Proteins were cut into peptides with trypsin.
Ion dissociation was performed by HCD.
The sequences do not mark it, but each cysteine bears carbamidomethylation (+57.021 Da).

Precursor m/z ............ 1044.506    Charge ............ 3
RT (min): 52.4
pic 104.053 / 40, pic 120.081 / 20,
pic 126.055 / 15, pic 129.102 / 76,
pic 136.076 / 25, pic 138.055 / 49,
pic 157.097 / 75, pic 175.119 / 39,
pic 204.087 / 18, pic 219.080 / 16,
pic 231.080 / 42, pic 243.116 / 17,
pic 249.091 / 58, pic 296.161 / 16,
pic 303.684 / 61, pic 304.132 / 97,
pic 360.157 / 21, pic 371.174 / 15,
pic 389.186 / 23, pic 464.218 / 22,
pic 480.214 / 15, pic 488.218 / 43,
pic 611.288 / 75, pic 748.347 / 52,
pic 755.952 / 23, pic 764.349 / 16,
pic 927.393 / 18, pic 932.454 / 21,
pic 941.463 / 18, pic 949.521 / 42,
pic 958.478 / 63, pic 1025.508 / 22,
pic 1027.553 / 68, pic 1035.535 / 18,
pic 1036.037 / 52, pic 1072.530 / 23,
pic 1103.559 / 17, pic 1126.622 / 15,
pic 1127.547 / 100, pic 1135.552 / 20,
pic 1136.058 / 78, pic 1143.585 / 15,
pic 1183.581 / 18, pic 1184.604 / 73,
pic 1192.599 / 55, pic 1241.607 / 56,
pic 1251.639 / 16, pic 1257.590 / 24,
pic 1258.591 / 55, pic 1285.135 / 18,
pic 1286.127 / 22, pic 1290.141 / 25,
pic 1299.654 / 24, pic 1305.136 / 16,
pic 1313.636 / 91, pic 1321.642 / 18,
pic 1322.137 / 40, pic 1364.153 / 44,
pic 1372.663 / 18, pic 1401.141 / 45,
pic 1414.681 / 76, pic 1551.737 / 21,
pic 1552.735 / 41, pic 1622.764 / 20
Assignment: GVM[Oxidation]TTGSDIGFSVIQAHDVQNPLHFGEMK, probability 99%
Elemental formula: C136H211N37O44S2
Matched intensity: 58%
Protein: Nuclear pore membrane glycoprotein 210 (NUP210, Q8TEM1)
Residues whose order the peaks leave open: G1-V2, D8-I9, G10-F11, S12-V13, I14-Q15, V19-Q20, G26-K29
Ions assigned: y20 2+ = 1127.547; b3 = 304.132; y24 2+ = 1313.636; b22 2+ = 1136.058; y12 = 1414.681; a2 = 129.102; y5 = 611.288; b2 = 157.097; y8 = 958.478; M[Oxidation]T internal = 249.091; y22 2+ = 1241.607; b23 2+ = 1192.599; y6 = 748.347; y25 2+ = 1364.153; b5-H2O = 488.218; M[Oxidation]T-H2O internal = 231.080; imm. M = 104.053; y11 = 1299.654; y3-H2O = 389.186; y9 = 1072.530; y18 2+ = 1025.508; y4 = 464.218; y16 2+ = 932.454; y13 = 1551.737; y14 = 1622.764; imm. F = 120.081; y23 2+ = 1285.135; y8-NH3 = 941.463; b23-H2O 2+ = 1183.581; y24-NH3 2+ = 1305.136